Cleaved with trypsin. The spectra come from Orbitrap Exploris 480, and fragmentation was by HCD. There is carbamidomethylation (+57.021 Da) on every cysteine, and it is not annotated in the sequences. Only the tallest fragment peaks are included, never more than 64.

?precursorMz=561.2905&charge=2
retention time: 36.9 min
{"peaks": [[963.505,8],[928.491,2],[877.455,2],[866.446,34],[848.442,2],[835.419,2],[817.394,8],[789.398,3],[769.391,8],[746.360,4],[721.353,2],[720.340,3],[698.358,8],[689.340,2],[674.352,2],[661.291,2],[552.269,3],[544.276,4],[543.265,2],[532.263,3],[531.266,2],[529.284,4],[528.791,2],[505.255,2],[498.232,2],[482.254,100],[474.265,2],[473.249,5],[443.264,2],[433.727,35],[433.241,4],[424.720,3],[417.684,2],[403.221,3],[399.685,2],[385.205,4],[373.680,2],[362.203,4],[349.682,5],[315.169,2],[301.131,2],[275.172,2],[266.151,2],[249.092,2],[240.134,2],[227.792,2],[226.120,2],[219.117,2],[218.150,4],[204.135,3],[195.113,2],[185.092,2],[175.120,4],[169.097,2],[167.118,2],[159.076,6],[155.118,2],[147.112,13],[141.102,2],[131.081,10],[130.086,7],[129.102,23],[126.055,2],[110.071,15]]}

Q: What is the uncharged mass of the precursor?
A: (m/z − 1.00728) × 2 = 1120.566 Da.

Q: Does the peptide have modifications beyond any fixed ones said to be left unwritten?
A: No, none.

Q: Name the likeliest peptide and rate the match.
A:
- SAPPAHQASGAK (prob. 99%)

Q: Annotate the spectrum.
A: y(1) (147.112), y(2) (218.150), y(3) (275.172), y(4) (362.203), y(5) (433.241), y(7) (698.358), y(7) 2+ (349.682), y(8) (769.391), y(8) 2+ (385.205), y(9) (866.446), y(9) 2+ (433.727), y(10) (963.505), y(10) 2+ (482.254), b(2) (159.076), b(7) (689.340), y(1)-H2O (129.102), y(1)-NH3 (130.086), y(6)-NH3 (544.276), y(9)-H2O (848.442), y(9)-H2O 2+ (424.720), y(10)-H2O 2+ (473.249), b(6)-H2O (543.265), a(2) (131.081), int. AP-CO (141.102), int. PP-CO (167.118), int. AP (169.097), int. PP (195.113), int. APP (266.151), int. PAHQA (505.255), int. PPAHQ (531.266), imm. H (110.071)

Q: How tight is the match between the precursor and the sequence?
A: Using the theoretical m/z of 561.2885, one obtains an error of +3.5 ppm.

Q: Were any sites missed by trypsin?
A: Zero.

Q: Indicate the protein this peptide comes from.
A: Sorting nexin (Snx18, Q8C788), residues 200 to 211.